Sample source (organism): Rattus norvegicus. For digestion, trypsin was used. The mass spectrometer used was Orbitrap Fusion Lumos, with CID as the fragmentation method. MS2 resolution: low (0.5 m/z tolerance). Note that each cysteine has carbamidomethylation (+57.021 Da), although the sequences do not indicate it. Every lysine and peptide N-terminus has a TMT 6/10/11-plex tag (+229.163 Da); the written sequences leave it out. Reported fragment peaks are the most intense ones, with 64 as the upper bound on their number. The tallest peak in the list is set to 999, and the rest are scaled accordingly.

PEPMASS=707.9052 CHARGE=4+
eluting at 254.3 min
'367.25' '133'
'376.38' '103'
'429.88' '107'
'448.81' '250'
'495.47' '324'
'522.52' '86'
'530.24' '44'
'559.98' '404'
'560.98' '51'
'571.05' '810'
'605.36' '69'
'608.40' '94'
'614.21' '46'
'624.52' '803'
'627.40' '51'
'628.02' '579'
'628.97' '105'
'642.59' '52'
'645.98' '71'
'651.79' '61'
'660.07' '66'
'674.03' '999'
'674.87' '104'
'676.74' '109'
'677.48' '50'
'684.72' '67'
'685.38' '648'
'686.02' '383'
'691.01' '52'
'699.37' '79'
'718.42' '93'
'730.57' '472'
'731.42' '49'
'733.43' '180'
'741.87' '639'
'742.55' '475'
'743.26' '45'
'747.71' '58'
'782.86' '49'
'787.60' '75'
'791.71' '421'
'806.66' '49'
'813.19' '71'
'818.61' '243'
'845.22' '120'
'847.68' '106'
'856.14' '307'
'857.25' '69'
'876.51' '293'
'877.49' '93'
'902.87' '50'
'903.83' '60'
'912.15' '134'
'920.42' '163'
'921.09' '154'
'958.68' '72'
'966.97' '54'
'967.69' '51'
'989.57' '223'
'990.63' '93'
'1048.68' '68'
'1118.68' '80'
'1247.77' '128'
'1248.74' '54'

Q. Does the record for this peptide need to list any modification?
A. No, none.

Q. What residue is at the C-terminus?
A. Residue: lysine (K).

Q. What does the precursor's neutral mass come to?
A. Taking the proton mass 1.00728 off the m/z and then multiplying by 4 gives 2827.592 Da.

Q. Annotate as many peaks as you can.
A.
  376.38 y1 +K
  733.43 y2 +K
  367.25 y2(2+)
  448.81 y3(2+) +Y
  628.02 y6(2+) +NPF
  685.38 y7(2+) +D
  791.71 y9(2+) +VI
  856.14 y10(2+) +E
  920.42 y11(2+) +E
  614.21 y11(3+)
  605.36 b3 +LDF
  718.42 b4 +L
  876.51 b6 +SA
  989.57 b7 +L
  495.47 b7(2+)
  1118.68 b8 +E
  559.98 b8(2+)
  1247.77 b9 +E
  624.52 b9(2+)
  674.03 b10(2+) +V
  730.57 b11(2+) +I
  845.22 b13(2+) +DN
  966.97 b15(2+) +PF
  1048.68 b16(2+) +Y
  571.05 y5(2+) or y10(3+)
  877.49 b6 13C
  990.63 b7 13C
  1248.74 b9 13C

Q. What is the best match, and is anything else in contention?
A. LDFLSALEEVIDNPFYKK, 0.99